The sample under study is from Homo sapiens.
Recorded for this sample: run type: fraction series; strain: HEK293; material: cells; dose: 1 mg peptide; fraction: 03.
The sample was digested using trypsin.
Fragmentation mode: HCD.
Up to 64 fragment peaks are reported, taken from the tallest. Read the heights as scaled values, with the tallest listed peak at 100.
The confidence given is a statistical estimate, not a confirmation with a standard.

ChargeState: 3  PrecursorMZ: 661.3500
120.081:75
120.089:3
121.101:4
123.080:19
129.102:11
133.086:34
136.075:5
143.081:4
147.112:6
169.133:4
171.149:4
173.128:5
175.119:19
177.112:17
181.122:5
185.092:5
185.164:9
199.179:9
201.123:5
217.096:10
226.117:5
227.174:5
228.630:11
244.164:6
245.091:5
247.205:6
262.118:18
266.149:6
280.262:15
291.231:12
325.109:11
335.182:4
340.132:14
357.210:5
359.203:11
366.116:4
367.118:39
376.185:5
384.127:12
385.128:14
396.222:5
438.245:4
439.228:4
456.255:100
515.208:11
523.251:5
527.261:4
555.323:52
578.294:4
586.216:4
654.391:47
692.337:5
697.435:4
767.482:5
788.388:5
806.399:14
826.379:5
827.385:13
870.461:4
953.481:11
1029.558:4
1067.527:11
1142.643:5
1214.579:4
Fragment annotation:
- y1, 175.119
- y3, 359.203
- y4, 456.255
- y4^2, 228.630
- y5, 555.323
- y6, 654.391
- y7, 767.482
- y9, 1029.558
- y10, 1142.643
- b2, 262.118
- b6, 692.337
- b9, 1067.527
- b10, 1214.579
- y4-H2O, 438.245
- y4-NH3, 439.228
- b2-NH3, 245.091
- b5-H2O, 527.261
- internal PS, 185.092
- internal FLD, 376.185
- internal FFLD, 523.251
- internal PSVFF, 578.294
- immonium F, 120.081
Best candidate: FNPSVFFLDFLVVPPSR selected as M+1
Probability correct: 0.90
Mods: none; Molecular formula: C98H141N21O23; Monoisotopic mass: 1980.0509 Da; Intensity explained: 51%; Backbone bonds with an ion: 11 of 16; Source protein: DNA-directed RNA polymerase I subunit RPA1 (POLR1A, O95602); Organism: Homo sapiens; Order taken from the database: F1-N2, P3-F6, P15-S16